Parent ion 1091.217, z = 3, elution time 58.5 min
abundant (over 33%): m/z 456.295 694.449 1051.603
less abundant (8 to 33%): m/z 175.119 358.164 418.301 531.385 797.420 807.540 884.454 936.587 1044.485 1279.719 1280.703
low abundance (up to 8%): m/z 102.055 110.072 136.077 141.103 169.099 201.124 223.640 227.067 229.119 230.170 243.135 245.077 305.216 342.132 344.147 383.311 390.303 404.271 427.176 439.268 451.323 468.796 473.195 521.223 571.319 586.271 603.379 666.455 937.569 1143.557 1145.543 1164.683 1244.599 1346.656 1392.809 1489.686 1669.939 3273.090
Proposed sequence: (tmtpro)-ILYLEDLDLSSSESGTTVC(cam)SPEDPALR
Chance of being right: 99%
Alternative assignments: none
Modified residues: a TMTpro tag on the N-terminus and carbamidomethylation on C19
Matched intensity: 87%
Source protein: Protein FAM171B (Fam171b, Q14CH0)
Taxon: Mus musculus
Residues the ladder does not order: S10-E13, S14-T16, P21-E22, P24-L26
Explained peaks:
456.295,y4
694.449,b3
1051.603,b6
531.385,b2
807.540,b4
1279.719,b8
936.587,b5
175.119,y1
418.301,b1
1044.485,y9
797.420,y7
884.454,y8
358.164,internal LED
229.119,internal DL
305.216,cleaved tag
201.124,internal LS
344.147,internal DLD
1244.599,y11
390.303,a1
1143.557,y10
1164.683,b7
136.077,Y immonium
1392.809,b9
102.055,E immonium
342.132,internal PED
245.077,internal ED
666.455,a3
439.268,y4-NH3
169.099,internal PA
1489.686,y14
571.319,y5
227.067,internal ED-H2O
141.103,internal PA-CO
243.135,internal LE

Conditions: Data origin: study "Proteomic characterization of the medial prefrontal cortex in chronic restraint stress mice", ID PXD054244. Sample: Mus musculus. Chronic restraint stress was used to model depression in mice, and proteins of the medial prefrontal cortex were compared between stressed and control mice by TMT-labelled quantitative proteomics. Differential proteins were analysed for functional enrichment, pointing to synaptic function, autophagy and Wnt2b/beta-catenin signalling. The sample: material: medial prefrontal cortex. The proteins were cleaved with trypsin. Source instrument: Orbitrap Fusion Lumos.